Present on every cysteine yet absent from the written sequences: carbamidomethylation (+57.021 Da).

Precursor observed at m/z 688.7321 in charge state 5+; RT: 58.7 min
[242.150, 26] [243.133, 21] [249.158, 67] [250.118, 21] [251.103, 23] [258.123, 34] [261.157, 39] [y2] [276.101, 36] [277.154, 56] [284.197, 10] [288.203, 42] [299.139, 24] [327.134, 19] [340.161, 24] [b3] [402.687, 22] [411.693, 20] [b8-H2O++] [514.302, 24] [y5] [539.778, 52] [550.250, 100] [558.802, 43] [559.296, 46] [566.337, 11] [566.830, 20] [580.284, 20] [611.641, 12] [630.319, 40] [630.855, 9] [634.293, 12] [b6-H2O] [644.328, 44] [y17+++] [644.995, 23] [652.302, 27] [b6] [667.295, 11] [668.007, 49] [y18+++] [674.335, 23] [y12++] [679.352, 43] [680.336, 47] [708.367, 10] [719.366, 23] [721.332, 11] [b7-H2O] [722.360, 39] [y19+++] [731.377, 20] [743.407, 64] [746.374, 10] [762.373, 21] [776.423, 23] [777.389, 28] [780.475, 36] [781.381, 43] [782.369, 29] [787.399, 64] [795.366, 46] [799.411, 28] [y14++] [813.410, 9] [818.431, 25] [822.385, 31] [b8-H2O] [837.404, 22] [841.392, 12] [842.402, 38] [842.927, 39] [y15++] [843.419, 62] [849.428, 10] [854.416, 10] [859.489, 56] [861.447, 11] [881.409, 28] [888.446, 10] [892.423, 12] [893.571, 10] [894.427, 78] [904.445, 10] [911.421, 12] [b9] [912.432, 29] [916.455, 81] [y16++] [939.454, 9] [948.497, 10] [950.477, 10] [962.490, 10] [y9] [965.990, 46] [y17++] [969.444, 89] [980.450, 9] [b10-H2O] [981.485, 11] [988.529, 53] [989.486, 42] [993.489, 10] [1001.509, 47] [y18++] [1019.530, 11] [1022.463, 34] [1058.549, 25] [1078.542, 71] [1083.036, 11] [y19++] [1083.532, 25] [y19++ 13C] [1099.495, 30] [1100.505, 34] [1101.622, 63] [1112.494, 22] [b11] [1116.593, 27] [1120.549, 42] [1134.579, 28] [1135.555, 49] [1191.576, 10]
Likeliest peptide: TTHPNTSTASNYYAVFSHINDRPSTYPGVNK (90%)
Formula: C151H223N43O50 | Error: +0.4 ppm | Backbone bonds with an ion: 14 of 30

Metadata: Conditions of this sample: organism: human gut metagenome; material: feces; clinical group: healthy; extract: protein fraction from sequential DNA/RNA/protein extraction, in-gel tryptic digest. Proteins were proteolysed with trypsin. Instrument for these spectra: Q Exactive HF.